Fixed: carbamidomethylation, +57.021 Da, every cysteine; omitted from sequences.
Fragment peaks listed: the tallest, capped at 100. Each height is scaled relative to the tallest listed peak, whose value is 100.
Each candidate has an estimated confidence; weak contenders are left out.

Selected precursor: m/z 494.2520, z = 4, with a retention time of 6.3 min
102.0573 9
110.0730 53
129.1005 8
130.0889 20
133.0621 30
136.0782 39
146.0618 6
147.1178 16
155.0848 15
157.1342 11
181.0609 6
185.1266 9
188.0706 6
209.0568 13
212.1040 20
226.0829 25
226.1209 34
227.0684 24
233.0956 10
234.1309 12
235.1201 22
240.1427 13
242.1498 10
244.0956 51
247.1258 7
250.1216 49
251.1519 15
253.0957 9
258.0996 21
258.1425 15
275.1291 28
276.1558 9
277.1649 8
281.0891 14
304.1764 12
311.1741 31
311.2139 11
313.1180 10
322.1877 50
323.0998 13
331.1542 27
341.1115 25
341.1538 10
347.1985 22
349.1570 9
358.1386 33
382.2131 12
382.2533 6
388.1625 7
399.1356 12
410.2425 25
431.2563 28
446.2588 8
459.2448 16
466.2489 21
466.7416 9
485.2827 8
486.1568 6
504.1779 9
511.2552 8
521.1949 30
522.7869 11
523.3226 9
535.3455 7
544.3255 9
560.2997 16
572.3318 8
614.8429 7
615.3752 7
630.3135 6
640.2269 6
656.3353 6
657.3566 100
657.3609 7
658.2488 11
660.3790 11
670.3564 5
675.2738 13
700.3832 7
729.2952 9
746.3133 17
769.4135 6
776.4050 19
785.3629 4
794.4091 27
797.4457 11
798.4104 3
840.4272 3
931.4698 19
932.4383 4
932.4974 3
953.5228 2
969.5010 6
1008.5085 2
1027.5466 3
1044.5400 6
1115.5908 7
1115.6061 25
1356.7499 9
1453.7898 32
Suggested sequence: DQNYPGAIAIHHPNVAEK
ID confidence: confident, 99%
Modified residues: none
Theoretical neutral mass: 1972.9755 Da
Bond coverage: 15 of 17
Measured neutral mass: 1972.979 Da
Residues whose order the peaks leave open: D1-Q2, E17-K18
Annotation: 657.3566 = y_6 | 110.0730 = imm(H) | 244.0956 = b_2 | 322.1877 = internal AIH | 136.0782 = imm(Y) | 226.1209 = internal PGA | 358.1386 = b_3 | 1453.7898 = y_14 | 311.1741 = internal PNV | 521.1949 = b_4 | 794.4091 = y_7 | 341.1115 = b_3-NH3 | 226.0829 = b_2-H2O | 410.2425 = internal PGAIA | 227.0684 = b_2-NH3 | 235.1201 = internal HP | 347.1985 = y_3 | 466.2489 = y_8 2+ | 212.1040 = internal PN | 931.4698 = y_8 | 776.4050 = y_7-H2O | 746.3133 = b_7 | 459.2448 = internal AIHH | 560.2997 = y_5 | 251.1519 = internal IH | 258.1425 = y_2-H2O | 675.2738 = b_6 | 157.1342 = internal AI-CO | 522.7869 = y_9 2+ | 658.2488 = b_6-NH3 | 242.1498 = internal GAI | 729.2952 = b_7-NH3 | 276.1558 = y_2 | 185.1266 = internal AI | 504.1779 = b_4-NH3 | 523.3226 = internal PGAIAI | 1356.7499 = y_13 | 446.2588 = y_4 | 129.1005 = y_1-H2O | 614.8429 = y_11 2+ | 1115.5908 = y_10 | 1044.5400 = y_9 | 670.3564 = y_13-NH3 2+ | 1027.5466 = y_9-NH3

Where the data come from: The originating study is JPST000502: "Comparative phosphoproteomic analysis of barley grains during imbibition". Conditions of this sample: organism: Hordeum vulgare; strain: Golden Promise; material: embryo; extract: phosphopeptide enrichment (HAMMOC, titania). The proteins underwent trypsin digestion. The peptides were measured on TripleTOF 5600.